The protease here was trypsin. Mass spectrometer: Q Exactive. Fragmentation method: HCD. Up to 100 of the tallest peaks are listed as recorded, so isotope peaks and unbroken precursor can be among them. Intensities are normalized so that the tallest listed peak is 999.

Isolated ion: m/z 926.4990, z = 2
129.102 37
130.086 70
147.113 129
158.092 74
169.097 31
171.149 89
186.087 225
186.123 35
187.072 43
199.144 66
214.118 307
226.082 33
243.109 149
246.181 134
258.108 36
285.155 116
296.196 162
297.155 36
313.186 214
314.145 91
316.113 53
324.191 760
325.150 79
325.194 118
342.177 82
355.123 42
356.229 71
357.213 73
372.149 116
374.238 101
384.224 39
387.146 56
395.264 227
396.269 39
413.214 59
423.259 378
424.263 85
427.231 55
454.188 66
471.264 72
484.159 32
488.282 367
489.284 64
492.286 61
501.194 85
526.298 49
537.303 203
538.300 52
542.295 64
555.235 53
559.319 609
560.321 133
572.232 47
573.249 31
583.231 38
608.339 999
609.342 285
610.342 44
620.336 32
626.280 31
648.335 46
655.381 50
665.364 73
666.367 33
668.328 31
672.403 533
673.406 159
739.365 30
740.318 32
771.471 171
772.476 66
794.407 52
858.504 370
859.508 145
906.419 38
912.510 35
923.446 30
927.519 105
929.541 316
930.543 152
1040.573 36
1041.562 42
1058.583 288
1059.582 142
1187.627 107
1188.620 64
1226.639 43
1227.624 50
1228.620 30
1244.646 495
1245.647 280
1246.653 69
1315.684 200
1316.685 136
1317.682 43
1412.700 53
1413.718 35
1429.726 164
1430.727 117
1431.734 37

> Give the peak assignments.
y1 at 147.113, y2 at 246.181, y3 at 374.238, y4 at 488.282, y5 at 559.319, y6 at 672.403, y7 at 771.471, y8 at 858.504, y9 at 929.541, y10 at 1058.583, y11 at 1187.627, y12 at 1244.646, y13 at 1315.684, y14 at 1429.726, b3 at 324.191, b4 at 423.259, b5 at 537.303, b6 at 608.339, b7 at 665.364, b8 at 794.407, b9 at 923.446, y1-H2O at 129.102, y1-NH3 at 130.086, y3-H2O at 356.229, y3-NH3 at 357.213, y5-NH3 at 542.295, y6-NH3 at 655.381, y9-NH3 at 912.510, y10-H2O at 1040.573, y10-NH3 at 1041.562, y12-H2O at 1226.639, y12-NH3 at 1227.624, y14-NH3 at 1412.700, b7-NH3 at 648.335, b9-NH3 at 906.419, a3 at 296.196, a4 at 395.264, int. NA-CO at 158.092, int. VV-CO at 171.149, int. NA at 186.087, int. VN-CO at 186.123, int. GE at 187.072, int. VV at 199.144, int. VN at 214.118, int. NQ at 243.109, int. AGE at 258.108, int. VNA at 285.155, int. VVN at 313.186, int. ANQ at 314.145, int. GEE at 316.113, int. NQV at 342.177, int. NAGE at 372.149, int. VVNA at 384.224, int. ANQV at 413.214, int. IANQ at 427.231, b3 isotope at 325.194, a4 isotope at 396.269, b4 isotope at 424.263, y4 isotope at 489.284, y5 isotope at 560.321, b6 isotope at 609.342, b6 2nd isotope at 610.342, b7 isotope at 666.367, y6 isotope at 673.406, y7 isotope at 772.476, y8 isotope at 859.508, y9 isotope at 930.543, y10 isotope at 1059.582, y12-NH3 isotope at 1228.620, y12 isotope at 1245.647, y12 2nd isotope at 1246.653, y13 isotope at 1316.685, y13 2nd isotope at 1317.682, y14 isotope at 1430.727, y14 2nd isotope at 1431.734

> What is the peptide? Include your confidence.
[Gln->pyro-Glu]-QIVVNAGEEASVIANQVK - very strong, 99%

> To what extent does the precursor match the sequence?
The theoretical m/z is 926.4942, which gives an error of +5.2 ppm.